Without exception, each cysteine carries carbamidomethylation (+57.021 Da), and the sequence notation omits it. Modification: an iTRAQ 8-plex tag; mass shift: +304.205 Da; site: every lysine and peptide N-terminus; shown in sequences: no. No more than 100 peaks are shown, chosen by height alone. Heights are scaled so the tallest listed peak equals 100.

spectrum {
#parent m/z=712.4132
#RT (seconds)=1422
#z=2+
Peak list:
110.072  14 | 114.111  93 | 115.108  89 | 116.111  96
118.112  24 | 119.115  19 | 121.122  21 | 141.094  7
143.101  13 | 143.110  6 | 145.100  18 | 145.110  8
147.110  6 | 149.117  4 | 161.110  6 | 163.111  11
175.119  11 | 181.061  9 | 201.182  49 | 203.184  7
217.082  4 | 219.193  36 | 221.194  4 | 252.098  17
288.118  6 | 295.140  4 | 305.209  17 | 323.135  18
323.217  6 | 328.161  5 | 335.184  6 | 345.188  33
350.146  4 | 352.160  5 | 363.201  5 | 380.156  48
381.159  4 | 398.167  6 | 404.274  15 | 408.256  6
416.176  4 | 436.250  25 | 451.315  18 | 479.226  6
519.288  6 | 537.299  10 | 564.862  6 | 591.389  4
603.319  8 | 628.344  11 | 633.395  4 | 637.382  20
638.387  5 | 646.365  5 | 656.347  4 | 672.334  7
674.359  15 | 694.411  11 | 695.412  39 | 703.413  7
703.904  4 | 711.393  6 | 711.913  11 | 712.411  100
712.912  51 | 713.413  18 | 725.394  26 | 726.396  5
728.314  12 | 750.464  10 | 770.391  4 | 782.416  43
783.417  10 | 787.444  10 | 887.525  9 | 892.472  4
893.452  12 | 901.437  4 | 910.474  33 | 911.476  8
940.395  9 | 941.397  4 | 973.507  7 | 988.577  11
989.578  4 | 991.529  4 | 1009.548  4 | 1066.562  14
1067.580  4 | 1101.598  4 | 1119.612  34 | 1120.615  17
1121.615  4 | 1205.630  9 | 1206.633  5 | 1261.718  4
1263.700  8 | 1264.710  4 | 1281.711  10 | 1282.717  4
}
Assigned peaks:
110.072: Imm-H
114.111: reporter ion
115.108: reporter ion
116.111: reporter ion
118.112: reporter ion
119.115: reporter ion
121.122: reporter ion
408.256: a1
436.250: b1
451.315: y1
519.288: b2-H2O
537.299: b2
637.382: y3
638.387: y3 iso1
646.365: a3
656.347: b3-H2O
674.359: b3
703.413: parent-H2O²⁺
703.904: parent-NH3²⁺
712.411: parent²⁺
712.912: parent²⁺ iso1
713.413: parent²⁺ iso2
750.464: y4
787.444: b4
887.525: y5
973.507: b6
988.577: y6
989.578: y6 iso1
Best match: MTHLGEK (0.95)
Modified residues: only the fixed ones
Calculated mass: 1422.8114 Da
Explained intensity: 46%
From protein: Myosin-2 essential light chain (C7M84_005324, A0A3R7PSX2)
Species: Penaeus vannamei
Neutral mass: 1422.812 Da
Stretches of unproven order: G5-E6

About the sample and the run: The sample was sourced from Penaeus vannamei. Conditions of this sample: material: hepatopancreas; treatment: white spot syndrome virus infection; time: 12 h post infection. Proteolysis was carried out with trypsin. Acquired on Q Exactive HF.